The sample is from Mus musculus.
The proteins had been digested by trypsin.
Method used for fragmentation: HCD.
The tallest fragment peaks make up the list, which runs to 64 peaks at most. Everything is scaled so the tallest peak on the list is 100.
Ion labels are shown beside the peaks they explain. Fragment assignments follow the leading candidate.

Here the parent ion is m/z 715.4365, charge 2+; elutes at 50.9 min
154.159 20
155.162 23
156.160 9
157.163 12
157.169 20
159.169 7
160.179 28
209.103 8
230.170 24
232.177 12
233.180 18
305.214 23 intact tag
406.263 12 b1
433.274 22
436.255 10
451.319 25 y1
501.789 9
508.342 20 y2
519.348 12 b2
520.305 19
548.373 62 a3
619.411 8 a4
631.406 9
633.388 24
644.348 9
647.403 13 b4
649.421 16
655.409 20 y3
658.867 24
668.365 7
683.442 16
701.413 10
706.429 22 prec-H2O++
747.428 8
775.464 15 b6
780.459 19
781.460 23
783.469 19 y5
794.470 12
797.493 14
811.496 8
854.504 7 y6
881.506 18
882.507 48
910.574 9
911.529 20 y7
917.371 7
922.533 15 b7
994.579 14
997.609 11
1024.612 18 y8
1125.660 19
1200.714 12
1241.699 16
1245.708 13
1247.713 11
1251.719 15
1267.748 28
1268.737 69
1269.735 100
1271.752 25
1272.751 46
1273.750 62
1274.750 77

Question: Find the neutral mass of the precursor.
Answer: Result 1428.858 Da; calc: (m/z − 1.00728) × 2.

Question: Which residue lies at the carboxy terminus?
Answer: It is lysine (K).

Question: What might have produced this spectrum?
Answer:
* [TMTpro]-TLGAGAFGK[TMTpro] - 0.99

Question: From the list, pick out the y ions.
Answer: y1, y2, y3, y5, y6, y7 and y8.

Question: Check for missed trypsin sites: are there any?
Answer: No missed sites.

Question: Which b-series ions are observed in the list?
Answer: b1, b2, b4, b6 and b7.